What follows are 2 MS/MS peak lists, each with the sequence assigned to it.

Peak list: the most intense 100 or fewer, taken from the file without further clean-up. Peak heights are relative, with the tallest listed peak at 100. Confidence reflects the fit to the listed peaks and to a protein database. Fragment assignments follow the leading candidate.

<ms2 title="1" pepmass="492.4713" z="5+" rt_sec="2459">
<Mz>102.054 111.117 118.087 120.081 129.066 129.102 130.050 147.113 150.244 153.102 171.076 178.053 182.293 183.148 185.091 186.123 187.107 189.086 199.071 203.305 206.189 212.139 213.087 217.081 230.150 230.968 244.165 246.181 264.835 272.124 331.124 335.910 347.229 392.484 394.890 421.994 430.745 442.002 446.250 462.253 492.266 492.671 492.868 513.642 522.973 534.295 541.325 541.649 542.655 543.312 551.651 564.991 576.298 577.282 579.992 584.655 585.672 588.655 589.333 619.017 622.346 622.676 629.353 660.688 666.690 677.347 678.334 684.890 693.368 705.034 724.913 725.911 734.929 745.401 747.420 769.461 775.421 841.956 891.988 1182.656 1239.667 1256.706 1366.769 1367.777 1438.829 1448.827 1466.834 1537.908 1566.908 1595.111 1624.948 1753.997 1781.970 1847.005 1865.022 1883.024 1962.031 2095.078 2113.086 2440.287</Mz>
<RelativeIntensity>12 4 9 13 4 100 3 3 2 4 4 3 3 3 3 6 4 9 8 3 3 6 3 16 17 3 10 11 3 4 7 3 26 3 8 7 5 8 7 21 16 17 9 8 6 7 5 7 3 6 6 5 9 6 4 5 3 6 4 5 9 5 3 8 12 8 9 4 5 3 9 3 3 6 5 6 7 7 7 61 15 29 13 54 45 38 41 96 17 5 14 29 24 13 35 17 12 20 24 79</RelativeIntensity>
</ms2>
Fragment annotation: 1182.656 = b(10); 1367.777 = b(12); 1466.834 = b(13); 1448.827 = b(13)-18; 1865.022 = b(17)-18; 1753.997 = a(16); 347.229 = y(3); 1781.970 = b(16); 462.253 = y(4); 2095.078 = b(19)-17; 1883.024 = b(17); 1239.667 = b(11); 102.054 = imm. E; 246.181 = y(2); 724.913 = b(13)-18^2+; 576.298 = y(5); 118.087 = y(1); 394.890 = b(10)^3+; 677.347 = y(6); 331.124 = TND internal; 551.651 = b(15)^3+; 212.139 = a(2); 272.124 = VDG internal
Top candidate: [Gln->pyro-Glu]-QKTTTRRIVDGKVVSETNDTKV
Match confidence: very strong, 99%
Alternatives: none found
Formula: C103H180N32O37
Theoretical neutral mass: 2457.3187 Da
Backbone bonds with an ion: 11 of 21
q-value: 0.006
Order not fixed by the main ion series: Q1-D10, V14-S15

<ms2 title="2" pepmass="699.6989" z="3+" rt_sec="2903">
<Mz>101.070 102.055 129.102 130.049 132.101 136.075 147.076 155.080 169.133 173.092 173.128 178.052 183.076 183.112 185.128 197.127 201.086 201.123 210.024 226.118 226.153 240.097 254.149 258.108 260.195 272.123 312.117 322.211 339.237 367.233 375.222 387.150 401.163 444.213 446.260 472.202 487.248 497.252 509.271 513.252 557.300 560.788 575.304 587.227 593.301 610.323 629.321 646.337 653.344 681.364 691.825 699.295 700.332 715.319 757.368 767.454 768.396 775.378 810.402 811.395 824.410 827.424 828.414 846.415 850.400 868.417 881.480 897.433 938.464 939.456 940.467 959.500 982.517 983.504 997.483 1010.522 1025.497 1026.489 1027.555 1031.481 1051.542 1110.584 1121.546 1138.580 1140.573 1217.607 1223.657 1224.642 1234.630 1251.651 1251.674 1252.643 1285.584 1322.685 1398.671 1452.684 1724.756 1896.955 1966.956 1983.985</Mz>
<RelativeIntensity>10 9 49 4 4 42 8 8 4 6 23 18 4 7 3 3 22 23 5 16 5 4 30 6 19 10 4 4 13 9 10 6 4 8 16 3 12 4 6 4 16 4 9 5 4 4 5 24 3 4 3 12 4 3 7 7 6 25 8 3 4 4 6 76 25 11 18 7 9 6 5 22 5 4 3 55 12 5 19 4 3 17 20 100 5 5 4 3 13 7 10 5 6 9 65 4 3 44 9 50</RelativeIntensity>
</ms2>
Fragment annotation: 1138.580 = b(10); 846.415 = y(8); 1010.522 = b(9); 1983.985 = y(18); 1896.955 = y(17); 254.149 = b(3)-18; 775.378 = y(7); 646.337 = y(6); 173.128 = a(2); 201.123 = b(2); 959.500 = y(9); 201.086 = AE internal; 1121.546 = b(10)-17; 260.195 = y(2); 881.480 = b(8); 1110.584 = a(10); 557.300 = b(5); 446.260 = y(4); 1234.630 = b(11)-17; 1251.674 = b(11); 375.222 = y(3); 101.070 = imm. Q; 272.123 = AEA internal; 1966.956 = y(18)-17; 575.304 = y(5); 102.055 = imm. E; 757.368 = y(7)-18; 183.112 = b(2)-18; 173.092 = AE-28 internal; 258.108 = EQ internal; 387.150 = AEAD internal; 497.252 = b(9)-17^2+; 240.097 = EQ-18 internal; 132.101 = y(1); 401.163 = AEAE internal; 183.076 = AE-18 internal; 560.788 = b(10)-18^2+; 185.128 = IA internal; 653.344 = b(12)-17^2+
Top candidate: LSAERPLNEQIAEAEADKI
Match confidence: very strong, 98%
Alternatives: none found
Formula: C89H149N25O33
Theoretical neutral mass: 2096.0750 Da
Backbone bonds with an ion: 14 of 18
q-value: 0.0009
Order not fixed by the main ion series: A3-R5, P6-N8

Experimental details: Species in the dataset: Homo sapiens and Mus musculus. The peptides were not produced by a protease digestion step. The peptides were measured on Q Exactive.